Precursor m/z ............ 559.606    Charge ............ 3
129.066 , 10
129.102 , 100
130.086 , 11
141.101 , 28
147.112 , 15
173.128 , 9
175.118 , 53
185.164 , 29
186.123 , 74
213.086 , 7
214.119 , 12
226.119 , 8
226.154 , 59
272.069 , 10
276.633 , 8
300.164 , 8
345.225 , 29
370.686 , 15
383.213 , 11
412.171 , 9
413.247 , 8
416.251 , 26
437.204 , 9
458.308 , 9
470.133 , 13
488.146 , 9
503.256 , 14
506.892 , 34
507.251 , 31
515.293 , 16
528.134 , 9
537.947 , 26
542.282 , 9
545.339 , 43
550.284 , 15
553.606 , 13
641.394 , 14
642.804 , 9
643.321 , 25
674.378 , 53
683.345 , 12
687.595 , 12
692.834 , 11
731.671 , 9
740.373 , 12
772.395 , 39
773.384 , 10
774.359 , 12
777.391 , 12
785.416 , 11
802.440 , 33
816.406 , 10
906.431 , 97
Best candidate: QC[Carbamidomethyl]DTAGK[GG]QESIAVR
P(correct): 90%
Formula: C66H113N23O26S
Explained intensity: 23%
Bonds covered: 6 of 13
Organism: Mus musculus
Neutral mass: 1675.796 Da
Stretches of unproven order: Q1-K7, A12-V13
Peak identities: [(175.12, "y1"), (345.23, "y3"), (458.31, "y4"), (545.34, "y5"), (674.38, "y6"), (802.44, "y7"), (785.42, "y7-NH3"), (272.07, "b2-NH3"), (488.15, "b4-NH3"), (553.61, "prec-H2O+++")]

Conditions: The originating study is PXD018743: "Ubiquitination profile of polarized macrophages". The material is from Mus musculus. Experimental condition: material: macrophages; treatment: lipopolysaccharide; extract: K-ε-GG ubiquitin remnant peptide enrichment. Enzyme used for proteolysis: trypsin. Instrument: Q Exactive; fragmentation: HCD.